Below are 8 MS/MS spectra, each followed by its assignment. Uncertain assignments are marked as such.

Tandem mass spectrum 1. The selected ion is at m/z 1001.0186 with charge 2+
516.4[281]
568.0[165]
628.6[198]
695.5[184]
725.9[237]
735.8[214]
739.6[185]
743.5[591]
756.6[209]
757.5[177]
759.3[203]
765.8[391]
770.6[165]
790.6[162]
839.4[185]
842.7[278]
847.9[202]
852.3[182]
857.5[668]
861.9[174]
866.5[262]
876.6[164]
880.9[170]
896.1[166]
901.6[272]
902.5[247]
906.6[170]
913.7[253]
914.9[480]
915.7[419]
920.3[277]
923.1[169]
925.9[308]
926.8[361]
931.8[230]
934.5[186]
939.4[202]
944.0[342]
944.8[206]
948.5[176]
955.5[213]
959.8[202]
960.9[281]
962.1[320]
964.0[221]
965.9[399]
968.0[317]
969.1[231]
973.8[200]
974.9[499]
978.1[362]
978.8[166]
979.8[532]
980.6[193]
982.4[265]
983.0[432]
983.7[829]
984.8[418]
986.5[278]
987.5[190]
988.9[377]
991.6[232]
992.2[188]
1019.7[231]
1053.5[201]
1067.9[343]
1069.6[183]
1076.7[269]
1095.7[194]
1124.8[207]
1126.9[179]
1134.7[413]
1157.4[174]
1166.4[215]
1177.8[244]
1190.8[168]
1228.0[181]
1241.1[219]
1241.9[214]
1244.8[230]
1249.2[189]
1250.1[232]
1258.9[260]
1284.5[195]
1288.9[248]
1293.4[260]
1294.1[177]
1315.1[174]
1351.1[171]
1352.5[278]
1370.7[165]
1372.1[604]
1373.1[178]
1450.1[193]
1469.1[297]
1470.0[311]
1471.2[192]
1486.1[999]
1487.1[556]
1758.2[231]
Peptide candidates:
#1 N(+0.98)GPFVNGSNISAVDLSLAPK, probability 0.50
#2 NGPFVN(+0.98)GSNISAVDLSLAPK, probability 0.35
The peaks do not settle the modification site.
Identified fragments, taking the likeliest candidate: 628.6 (y(6)), 743.5 (y(7)), 842.7 (y(8)), 913.7 (y(9)), 1228.0 (y(12)), 1315.1 (y(13)), 1372.1 (y(14)), 1486.1 (y(15)), 516.4 (b(5)), 1258.9 (b(13)), 1758.2 (b(18)), 756.6 (b(8)-H2O), 1469.1 (b(15)-H2O or y(15)-NH3), 992.2 (precursor-H2O²⁺), 1373.1 (y(14) iso1), 1487.1 (y(15) iso1)

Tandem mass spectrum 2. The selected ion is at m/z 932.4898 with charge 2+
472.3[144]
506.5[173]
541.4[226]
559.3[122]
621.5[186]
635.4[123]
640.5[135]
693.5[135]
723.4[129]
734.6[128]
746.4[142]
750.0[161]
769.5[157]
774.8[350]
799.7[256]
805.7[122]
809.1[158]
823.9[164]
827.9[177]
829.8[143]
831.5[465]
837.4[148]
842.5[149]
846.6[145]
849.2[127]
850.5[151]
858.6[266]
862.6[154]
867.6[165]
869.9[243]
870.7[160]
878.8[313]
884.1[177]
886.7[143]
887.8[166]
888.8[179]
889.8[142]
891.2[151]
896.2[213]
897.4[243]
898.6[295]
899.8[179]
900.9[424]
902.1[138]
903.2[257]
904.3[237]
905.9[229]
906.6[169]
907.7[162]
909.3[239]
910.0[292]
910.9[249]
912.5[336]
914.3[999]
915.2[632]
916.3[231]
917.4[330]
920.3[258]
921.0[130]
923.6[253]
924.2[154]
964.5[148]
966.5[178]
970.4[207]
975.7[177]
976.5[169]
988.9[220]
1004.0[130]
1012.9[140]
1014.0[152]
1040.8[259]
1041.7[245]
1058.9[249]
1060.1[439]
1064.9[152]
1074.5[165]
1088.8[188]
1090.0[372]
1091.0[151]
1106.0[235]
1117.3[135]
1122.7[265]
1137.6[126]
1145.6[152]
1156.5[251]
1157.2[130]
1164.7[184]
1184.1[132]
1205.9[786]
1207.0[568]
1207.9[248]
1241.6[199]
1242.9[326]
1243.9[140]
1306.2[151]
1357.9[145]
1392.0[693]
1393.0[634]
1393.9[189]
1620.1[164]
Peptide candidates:
#1 SDIGVSVM(+15.99)QPVLDFLAR picked at isotope +1, probability 0.99
Calculated monoisotopic mass: 1861.9608 Da
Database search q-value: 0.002
Order taken from the database: D2-I3, G4-V5, Q9-V11, F14-R17
Identified fragments: 506.5 (y(4)), 621.5 (y(5)), 734.6 (y(6)), 1058.9 (y(9)), 1205.9 (y(10)), 1392.0 (y(12)), 774.8 (y(14)²⁺), 888.8 (y(16)²⁺), 472.3 (b(5)), 559.3 (b(6)), 805.7 (b(8)), 1242.9 (b(12)), 1357.9 (b(13)), 541.4 (b(6)-H2O), 640.5 (b(7)-H2O), 1207.0 (y(10) iso1), 1243.9 (b(12) iso1), 1393.0 (y(12) iso1)

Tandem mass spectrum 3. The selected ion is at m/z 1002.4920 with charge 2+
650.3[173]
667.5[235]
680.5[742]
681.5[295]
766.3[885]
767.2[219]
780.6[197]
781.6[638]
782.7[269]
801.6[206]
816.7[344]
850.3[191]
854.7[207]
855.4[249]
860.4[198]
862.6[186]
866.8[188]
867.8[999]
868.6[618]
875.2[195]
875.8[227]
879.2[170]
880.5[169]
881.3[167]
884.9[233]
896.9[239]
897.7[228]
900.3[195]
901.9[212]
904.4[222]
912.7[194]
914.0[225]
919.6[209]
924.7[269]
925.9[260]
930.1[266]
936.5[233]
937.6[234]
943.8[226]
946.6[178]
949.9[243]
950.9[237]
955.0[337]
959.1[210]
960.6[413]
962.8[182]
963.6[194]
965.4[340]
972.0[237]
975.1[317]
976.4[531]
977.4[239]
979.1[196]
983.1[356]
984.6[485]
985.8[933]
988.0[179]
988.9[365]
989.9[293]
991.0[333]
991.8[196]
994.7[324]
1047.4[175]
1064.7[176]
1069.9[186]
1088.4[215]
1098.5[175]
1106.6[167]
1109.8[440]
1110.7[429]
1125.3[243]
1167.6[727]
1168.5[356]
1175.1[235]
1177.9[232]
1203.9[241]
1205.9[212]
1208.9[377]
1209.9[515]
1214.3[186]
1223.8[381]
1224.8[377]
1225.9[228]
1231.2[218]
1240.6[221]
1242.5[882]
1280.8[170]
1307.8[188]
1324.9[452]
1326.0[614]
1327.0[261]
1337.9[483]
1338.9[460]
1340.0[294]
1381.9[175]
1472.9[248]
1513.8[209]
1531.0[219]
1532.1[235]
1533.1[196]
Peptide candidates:
#1 GVNPWIEVDGGVTPSN(+0.98)AYK, probability 0.90
Calculated monoisotopic mass: 2002.9636 Da
Error: +2.9 ppm
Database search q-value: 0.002
Order taken from the database: G1-V2, P4-I6, P14-K19
Identified fragments: 680.5 (y(6)), 781.6 (y(7)), 880.5 (y(8)), 937.6 (y(9)), 994.7 (y(10)), 1109.8 (y(11)), 1208.9 (y(12)), 1337.9 (y(13)), 867.8 (y(16)²⁺), 924.7 (y(17)²⁺), 667.5 (b(6)), 1223.8 (b(12)), 1324.9 (b(13)), 862.6 (y(8)-H2O), 1307.8 (b(13)-NH3), 681.5 (y(6) iso1), 782.7 (y(7) iso1), 1338.9 (y(13) iso1)

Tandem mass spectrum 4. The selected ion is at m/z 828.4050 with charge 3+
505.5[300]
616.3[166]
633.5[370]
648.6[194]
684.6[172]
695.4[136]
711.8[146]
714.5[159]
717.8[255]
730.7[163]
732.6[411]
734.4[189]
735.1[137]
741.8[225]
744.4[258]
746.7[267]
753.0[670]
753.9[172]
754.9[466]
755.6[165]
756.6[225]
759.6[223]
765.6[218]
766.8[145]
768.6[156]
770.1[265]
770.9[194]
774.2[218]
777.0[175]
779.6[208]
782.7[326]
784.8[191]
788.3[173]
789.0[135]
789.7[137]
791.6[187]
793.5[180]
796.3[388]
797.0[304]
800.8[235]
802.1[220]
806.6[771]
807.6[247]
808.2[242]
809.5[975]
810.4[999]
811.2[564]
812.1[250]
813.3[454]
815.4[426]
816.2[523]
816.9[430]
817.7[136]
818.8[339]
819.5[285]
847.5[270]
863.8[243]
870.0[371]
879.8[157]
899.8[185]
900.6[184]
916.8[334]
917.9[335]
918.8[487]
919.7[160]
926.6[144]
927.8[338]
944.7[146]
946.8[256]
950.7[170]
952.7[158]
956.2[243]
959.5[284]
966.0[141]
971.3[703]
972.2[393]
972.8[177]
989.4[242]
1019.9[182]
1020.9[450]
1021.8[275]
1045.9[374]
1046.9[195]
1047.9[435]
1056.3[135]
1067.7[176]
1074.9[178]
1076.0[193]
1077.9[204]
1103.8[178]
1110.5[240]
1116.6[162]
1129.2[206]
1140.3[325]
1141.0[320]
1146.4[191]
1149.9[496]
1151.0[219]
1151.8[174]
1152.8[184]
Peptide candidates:
#1 NAWSVAAIMSAIM(+15.99)TTATIQDNEK picked at isotope +1, probability 0.50
#2 NAWSVAAIM(+15.99)SAIMTTATIQDNEK picked at isotope +1, probability 0.10
The peaks do not settle the modification site.
Identified fragments, taking the likeliest candidate: 505.5 (y(4)), 633.5 (y(5)), 746.7 (y(6)), 847.5 (y(7)), 918.8 (y(8)), 770.1 (y(14)²⁺), 927.8 (y(17)²⁺), 1056.3 (y(20)²⁺), 944.7 (b(9)), 732.6 (b(14)²⁺), 818.8 (b(16)²⁺), 919.7 (y(8) iso1)

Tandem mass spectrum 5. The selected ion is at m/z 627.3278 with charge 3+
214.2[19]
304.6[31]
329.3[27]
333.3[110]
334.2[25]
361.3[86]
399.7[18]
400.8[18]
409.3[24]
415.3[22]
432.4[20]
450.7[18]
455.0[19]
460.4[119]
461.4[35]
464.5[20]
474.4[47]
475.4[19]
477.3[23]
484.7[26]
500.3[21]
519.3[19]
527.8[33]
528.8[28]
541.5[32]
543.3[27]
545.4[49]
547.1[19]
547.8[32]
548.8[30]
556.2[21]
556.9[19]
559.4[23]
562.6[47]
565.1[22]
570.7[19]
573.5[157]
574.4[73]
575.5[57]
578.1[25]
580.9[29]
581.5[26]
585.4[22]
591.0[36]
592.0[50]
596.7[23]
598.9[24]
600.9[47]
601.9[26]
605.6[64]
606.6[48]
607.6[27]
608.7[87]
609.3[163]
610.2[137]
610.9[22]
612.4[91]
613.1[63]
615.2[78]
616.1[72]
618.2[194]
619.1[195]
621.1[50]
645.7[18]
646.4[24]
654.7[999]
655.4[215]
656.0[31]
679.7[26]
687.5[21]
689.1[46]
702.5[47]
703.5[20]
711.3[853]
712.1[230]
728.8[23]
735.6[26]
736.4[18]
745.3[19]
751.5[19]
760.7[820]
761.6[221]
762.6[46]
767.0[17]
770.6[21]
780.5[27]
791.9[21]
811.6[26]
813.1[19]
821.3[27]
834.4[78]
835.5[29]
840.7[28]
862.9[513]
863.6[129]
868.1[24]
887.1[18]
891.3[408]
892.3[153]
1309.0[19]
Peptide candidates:
#1 VGGFVLPGPEEW(+3.99)PNLHK, probability 0.85
Calculated monoisotopic mass: 1878.9628 Da
Error: -0.7 ppm
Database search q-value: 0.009
Order taken from the database: G3-F4, P7-W12, P13-K17
Identified fragments: 608.7 (y(5)), 654.7 (y(11)²⁺), 711.3 (y(12)²⁺), 760.7 (y(13)²⁺), 862.9 (y(15)²⁺), 891.3 (y(16)²⁺), 361.3 (b(4)), 460.4 (b(5)), 573.5 (b(6)), 333.3 (a(4)), 461.4 (b(5) iso1), 574.4 (b(6) iso1)

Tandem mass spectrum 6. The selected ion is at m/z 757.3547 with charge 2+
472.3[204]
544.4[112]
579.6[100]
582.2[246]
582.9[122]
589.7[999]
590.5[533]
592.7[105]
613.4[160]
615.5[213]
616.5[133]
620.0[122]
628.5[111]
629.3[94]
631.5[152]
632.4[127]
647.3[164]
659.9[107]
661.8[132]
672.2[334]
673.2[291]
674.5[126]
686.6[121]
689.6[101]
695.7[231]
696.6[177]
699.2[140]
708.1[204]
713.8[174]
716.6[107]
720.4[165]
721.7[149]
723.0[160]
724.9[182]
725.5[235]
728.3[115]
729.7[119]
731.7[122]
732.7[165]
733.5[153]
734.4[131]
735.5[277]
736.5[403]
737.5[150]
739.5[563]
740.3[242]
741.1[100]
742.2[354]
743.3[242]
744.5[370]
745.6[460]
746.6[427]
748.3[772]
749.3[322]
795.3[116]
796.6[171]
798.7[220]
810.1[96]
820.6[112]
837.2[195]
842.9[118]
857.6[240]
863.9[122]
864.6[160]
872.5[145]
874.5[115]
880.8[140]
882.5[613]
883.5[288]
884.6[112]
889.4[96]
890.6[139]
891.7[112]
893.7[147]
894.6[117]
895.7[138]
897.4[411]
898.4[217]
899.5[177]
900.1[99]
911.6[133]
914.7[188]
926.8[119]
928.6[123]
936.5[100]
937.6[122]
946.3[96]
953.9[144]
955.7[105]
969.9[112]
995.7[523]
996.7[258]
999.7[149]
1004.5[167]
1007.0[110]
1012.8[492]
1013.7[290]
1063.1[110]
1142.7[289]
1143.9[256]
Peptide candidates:
#1 AVSLFIDM(+15.99)DESGGR picked at isotope +1, probability 0.99
Calculated monoisotopic mass: 1511.6926 Da
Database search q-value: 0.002
Order taken from the database: A1-V2, S3-L4, D7-M8, D9-R14
Identified fragments: 882.5 (y(8)), 995.7 (y(9)), 1142.7 (y(10)), 672.2 (y(12)²⁺), 631.5 (b(6)), 893.7 (b(8)), 613.4 (b(6)-H2O), 748.3 (precursor-H2O²⁺), 883.5 (y(8) iso1), 996.7 (y(9) iso1)

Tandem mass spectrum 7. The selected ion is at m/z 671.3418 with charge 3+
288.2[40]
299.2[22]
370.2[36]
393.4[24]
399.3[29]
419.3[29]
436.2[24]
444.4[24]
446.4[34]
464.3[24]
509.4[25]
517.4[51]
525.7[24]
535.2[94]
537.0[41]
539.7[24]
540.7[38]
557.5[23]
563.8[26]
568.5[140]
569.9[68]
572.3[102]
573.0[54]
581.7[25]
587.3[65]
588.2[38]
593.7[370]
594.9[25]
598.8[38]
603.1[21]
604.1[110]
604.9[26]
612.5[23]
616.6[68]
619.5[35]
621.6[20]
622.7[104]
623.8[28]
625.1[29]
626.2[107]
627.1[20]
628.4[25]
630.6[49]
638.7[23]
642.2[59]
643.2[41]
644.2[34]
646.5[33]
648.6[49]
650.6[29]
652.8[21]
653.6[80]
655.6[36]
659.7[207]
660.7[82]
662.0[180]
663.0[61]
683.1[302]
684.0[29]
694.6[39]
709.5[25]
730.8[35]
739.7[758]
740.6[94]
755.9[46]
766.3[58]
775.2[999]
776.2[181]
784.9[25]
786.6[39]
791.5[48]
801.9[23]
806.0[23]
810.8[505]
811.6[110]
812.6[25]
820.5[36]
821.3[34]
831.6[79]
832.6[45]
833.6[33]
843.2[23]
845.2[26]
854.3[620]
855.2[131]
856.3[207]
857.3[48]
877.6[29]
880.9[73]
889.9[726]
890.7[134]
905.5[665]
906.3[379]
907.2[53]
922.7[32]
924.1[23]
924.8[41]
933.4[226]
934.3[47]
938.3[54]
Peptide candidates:
#1 FSASAAINDGGW(+3.99)HHIVAVR, probability 0.80
Identified fragments: 444.4 (y(4)), 568.5 (y(10)²⁺), 626.2 (y(11)²⁺), 683.1 (y(12)²⁺), 739.7 (y(13)²⁺), 775.2 (y(14)²⁺), 810.8 (y(15)²⁺), 854.3 (y(16)²⁺), 889.9 (y(17)²⁺), 593.7 (y(17)³⁺), 933.4 (y(18)²⁺), 622.7 (y(18)³⁺), 535.2 (b(6)), 659.7 (b(13)²⁺)

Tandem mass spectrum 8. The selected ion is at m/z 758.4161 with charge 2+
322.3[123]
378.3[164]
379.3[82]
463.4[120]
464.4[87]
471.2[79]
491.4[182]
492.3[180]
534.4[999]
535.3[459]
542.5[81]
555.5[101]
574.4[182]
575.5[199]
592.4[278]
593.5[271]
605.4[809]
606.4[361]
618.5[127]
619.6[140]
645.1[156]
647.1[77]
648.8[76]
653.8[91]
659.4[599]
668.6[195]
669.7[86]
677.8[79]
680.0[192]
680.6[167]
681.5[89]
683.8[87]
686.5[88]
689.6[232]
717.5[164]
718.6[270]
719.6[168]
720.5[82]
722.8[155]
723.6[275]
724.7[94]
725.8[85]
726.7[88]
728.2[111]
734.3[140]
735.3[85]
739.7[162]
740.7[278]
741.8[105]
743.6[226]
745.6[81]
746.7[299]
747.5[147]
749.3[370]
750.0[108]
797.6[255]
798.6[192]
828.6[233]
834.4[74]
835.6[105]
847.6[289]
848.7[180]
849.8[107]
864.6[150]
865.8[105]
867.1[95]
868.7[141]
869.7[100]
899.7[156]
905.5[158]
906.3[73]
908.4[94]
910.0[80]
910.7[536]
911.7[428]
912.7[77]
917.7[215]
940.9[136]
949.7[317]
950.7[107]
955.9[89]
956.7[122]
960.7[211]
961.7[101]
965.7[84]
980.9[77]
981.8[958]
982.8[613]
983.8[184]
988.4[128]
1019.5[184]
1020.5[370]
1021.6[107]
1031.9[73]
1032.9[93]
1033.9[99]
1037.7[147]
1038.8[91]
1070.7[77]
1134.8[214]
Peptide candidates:
#1 LIEQALEIAPDFR picked at isotope +1, probability 0.99
Calculated monoisotopic mass: 1513.8140 Da
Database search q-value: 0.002
Order taken from the database: L1-Q4, P10-D11, F12-R13
Identified fragments: 322.3 (y(2)), 534.4 (y(4)), 605.4 (y(5)), 718.6 (y(6)), 847.6 (y(7)), 960.7 (y(8)), 1031.9 (y(9)), 555.5 (b(5)), 668.6 (b(6)), 797.6 (b(7)), 910.7 (b(8)), 981.8 (b(9)), 749.3 (precursor-H2O²⁺), 535.3 (y(4) iso1), 606.4 (y(5) iso1), 669.7 (b(6) iso1), 848.7 (y(7) iso1), 961.7 (y(8) iso1), 982.8 (b(9) iso1)

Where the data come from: Source species: Selaginella moellendorffii. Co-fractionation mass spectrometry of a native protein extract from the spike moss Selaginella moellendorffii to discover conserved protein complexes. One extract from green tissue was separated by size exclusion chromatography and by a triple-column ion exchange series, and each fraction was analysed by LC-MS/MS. Native extract in Tris/NaCl/NP40 buffer; SEC or triple-column ion exchange (PolyWax, PolyWax, PolyCAT) HPLC fractionation; SP3 or ultrafiltration buffer exchange, reduction/alkylation, trypsin digest, C18 desalting; 75 min data-dependent LC-MS/MS on Orbitrap Fusion/Lumos. enzyme=trypsin. The measurements were made on Orbitrap Fusion Lumos. Low-resolution MS/MS; allow 0.5 m/z on fragment masses.